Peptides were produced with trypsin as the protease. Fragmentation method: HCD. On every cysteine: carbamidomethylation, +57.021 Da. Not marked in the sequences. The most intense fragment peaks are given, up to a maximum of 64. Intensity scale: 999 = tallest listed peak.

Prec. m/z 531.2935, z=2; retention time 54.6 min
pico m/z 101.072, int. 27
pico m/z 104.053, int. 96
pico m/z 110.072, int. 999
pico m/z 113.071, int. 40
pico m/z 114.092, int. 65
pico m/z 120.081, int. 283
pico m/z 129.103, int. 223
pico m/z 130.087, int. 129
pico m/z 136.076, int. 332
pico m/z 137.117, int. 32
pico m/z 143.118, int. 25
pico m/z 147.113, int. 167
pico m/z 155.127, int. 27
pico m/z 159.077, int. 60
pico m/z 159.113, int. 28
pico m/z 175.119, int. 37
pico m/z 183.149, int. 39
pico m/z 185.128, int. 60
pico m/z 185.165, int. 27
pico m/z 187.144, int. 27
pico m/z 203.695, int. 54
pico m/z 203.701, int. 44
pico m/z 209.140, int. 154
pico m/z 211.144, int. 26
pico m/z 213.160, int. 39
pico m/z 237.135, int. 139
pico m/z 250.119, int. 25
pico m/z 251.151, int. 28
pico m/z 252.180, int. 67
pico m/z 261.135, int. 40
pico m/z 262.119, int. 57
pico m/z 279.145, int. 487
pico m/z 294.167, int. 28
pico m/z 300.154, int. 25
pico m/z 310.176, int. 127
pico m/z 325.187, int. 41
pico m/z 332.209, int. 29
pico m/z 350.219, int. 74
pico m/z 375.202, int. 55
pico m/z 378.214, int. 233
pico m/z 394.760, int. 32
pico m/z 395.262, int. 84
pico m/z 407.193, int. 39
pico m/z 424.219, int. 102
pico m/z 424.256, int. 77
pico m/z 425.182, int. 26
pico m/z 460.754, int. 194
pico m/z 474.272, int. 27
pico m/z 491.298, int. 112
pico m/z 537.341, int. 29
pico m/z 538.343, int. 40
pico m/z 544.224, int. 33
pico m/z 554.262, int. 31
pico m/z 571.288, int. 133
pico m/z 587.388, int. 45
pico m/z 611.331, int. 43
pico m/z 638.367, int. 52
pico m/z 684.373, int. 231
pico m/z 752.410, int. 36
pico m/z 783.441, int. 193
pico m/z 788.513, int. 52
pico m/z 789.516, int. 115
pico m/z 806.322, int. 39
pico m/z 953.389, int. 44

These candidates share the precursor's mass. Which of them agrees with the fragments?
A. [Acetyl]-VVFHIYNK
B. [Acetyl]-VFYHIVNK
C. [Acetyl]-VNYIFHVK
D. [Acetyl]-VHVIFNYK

The answer is D, [Acetyl]-VHVIFNYK.

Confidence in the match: confident
Matched peaks: 110.072 (imm. H), 114.092 (a1), 120.081 (imm. F), 129.103 (y1-H2O), 130.087 (y1-NH3), 136.076 (imm. Y), 147.113 (y1), 185.165 (int. VI-CO), 209.140 (int. HV-CO), 213.160 (int. VI), 237.135 (int. HV), 251.151 (a2), 261.135 (b2-H2O), 262.119 (int. FN), 279.145 (b2), 310.176 (y2), 350.219 (a3), 375.202 (int. IFN), 378.214 (b3), 407.193 (y3-NH3), 424.219 (y3), 425.182 (int. FNY), 460.754 (y7(2+)), 474.272 (int. VIFN), 491.298 (b4), 554.262 (y4-NH3), 571.288 (y4), 638.367 (b5), 684.373 (y5), 752.410 (b6), 783.441 (y6)